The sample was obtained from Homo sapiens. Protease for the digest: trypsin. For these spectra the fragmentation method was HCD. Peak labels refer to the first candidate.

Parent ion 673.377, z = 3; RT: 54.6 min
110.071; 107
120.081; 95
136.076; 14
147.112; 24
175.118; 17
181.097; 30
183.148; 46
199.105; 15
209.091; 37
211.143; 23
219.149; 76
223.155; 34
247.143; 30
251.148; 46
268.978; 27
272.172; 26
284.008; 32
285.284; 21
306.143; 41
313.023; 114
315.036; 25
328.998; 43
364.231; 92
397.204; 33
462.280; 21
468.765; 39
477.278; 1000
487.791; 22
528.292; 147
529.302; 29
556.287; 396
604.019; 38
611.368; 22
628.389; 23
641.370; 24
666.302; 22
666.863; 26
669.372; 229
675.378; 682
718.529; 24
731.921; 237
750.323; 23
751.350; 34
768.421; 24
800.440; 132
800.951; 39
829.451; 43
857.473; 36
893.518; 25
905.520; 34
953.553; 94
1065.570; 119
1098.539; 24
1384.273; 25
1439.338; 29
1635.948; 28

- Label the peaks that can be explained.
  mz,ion
175.118,y1
272.172,y2
628.389,y5
364.231,y6(2+)
953.553,y8
477.278,y8(2+)
675.378,y12(2+)
731.921,y13(2+)
800.440,y14(2+)
905.520,y16(2+)
209.091,b2
306.143,b3
556.287,b5
669.372,b6
1065.570,b10
611.368,y5-17
468.765,y8-17(2+)
666.863,y12-17(2+)
181.097,a2
528.292,a5
183.148,int(PL-28)
211.143,int(PL)
223.155,int(LH-28)
251.148,int(LH)
397.204,int(PLAD)
110.071,immonium H

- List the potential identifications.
  [Gln->pyro-Glu]-QPPLHLPLADPEVVTRPR (confident, 99%)

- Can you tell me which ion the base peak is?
  m/z 477.278 is assigned as y8(2+), that is, the last 8 residues (PEVVTRPR), charge 2+.

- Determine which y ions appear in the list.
  y1, y2, y5, y6, y8, y12, y13, y14 and y16.